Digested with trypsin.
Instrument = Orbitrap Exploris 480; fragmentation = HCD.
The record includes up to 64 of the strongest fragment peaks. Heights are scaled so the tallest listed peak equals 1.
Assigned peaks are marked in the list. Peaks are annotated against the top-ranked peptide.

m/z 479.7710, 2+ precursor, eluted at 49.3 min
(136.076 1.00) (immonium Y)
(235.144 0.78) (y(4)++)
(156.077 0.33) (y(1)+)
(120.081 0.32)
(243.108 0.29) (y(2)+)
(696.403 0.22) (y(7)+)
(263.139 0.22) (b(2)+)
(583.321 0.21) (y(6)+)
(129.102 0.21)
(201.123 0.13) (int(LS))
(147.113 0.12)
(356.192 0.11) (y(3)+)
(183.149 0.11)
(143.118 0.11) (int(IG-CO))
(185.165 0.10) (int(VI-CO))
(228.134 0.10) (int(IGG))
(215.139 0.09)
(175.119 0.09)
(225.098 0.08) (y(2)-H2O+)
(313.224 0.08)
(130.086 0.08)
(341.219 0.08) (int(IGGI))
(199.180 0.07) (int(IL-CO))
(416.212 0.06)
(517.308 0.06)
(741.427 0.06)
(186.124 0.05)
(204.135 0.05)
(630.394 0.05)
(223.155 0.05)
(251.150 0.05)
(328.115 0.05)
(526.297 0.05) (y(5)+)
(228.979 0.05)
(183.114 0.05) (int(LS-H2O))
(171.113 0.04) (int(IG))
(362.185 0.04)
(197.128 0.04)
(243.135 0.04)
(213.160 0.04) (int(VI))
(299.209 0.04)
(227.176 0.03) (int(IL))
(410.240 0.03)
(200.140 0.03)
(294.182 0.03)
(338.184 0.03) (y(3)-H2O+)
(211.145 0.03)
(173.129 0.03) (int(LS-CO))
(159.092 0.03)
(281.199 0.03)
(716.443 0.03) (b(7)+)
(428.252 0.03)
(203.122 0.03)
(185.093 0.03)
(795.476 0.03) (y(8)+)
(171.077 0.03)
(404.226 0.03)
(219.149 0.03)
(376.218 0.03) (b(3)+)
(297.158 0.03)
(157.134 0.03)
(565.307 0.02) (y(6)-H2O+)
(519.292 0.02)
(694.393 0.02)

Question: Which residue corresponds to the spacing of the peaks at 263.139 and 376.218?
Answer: Delta = 113.079; match: leucine or isoleucine (L/I) (residue mass 113.084).

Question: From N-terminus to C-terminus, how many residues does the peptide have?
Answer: The peptide has 9 residues.

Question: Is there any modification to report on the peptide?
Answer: None.

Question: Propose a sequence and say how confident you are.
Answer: YVIGGILSH
Match confidence: very strong, 99%

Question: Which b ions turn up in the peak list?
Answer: b2, b3 and b7.